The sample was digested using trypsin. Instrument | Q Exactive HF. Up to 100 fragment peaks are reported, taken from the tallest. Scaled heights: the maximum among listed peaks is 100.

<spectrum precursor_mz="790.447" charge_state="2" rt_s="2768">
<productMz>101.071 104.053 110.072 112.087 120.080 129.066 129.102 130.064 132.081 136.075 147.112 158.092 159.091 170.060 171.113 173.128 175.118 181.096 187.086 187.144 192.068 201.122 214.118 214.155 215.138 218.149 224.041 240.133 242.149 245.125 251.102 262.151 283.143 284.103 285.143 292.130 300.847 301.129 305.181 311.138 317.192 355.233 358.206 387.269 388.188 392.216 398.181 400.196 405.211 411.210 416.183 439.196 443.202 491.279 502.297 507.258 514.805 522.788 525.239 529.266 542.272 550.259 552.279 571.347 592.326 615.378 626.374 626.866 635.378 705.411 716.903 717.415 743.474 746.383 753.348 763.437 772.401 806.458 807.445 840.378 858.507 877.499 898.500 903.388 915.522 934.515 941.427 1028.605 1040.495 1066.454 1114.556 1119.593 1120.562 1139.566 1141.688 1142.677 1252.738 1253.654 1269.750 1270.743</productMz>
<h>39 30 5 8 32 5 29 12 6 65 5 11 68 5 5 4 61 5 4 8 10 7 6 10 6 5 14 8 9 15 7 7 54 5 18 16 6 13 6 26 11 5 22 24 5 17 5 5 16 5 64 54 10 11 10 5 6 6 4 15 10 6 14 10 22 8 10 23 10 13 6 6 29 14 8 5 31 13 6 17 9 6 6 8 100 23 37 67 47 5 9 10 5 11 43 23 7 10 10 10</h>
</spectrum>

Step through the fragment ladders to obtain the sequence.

The precursor ion (m/z 790.447, charge 2+) has a neutral mass of 1578.879 Da.

The y series goes from the C-terminus, and its starting value is water plus a proton (19.018):
y1 175.118: +156.100 = R
y3 387.269: +212.151 = a gap consistent with L/I + V
y4 502.297: +115.028 = D
y5 615.378: +113.081 = L/I
y6 743.474: +128.096 = K
y7 858.507: +115.033 = D
y8 915.522: +57.015 = G
y9 1028.605: +113.083 = L/I
y10 1141.688: +113.083 = L/I
y11 1269.750: +128.062 = Q
MH+ minus the last y ion: 310.14 = a gap consistent with F + Y

b ions: N-terminus first, starting mass one proton (1.007):
b2 311.138: +310.131 = a gap consistent with F + Y
b3 439.196: +128.058 = Q
b4 552.279: +113.083 = L/I

So far the sequence reads [gap 310.131]QLLGDKLD[gap 212.151]R, with masses in place of the unread parts. Mass does not tell L from I, so L stands for either.

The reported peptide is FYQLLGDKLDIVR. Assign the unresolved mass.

Gap 310.131 -> FY (310.132)
Gap 212.151 -> IV (212.152)
Calculated mass 1578.877 Da; observed 1578.879 Da.

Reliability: 99%
What each peak is: y1+ (175.118) | y3+ (387.269) | y4+ (502.297) | y5+ (615.378) | y6+ (743.474) | y7+ (858.507) | y8+ (915.522) | y9+ (1028.605) | y9++ (514.805) | y10+ (1141.688) | y10++ (571.347) | y11+ (1269.750) | y11++ (635.378) | y12++ (716.903) | b2+ (311.138) | b3+ (439.196) | b4+ (552.279) | y1-NH3+ (158.092) | y8-NH3+ (898.500) | y11-H2O++ (626.374) | y11-NH3++ (626.866) | a2+ (283.143) | internal-LG (171.113) | internal-QL-CO (214.155) | internal-QL (242.149) | internal-YQ (292.130) | internal-QLL (355.233) | internal-YQL (405.211) | immonium Q (101.071) | immonium R-NH3 (112.087) | immonium F (120.080) | immonium Y (136.075) | y11+ isotope (1270.743)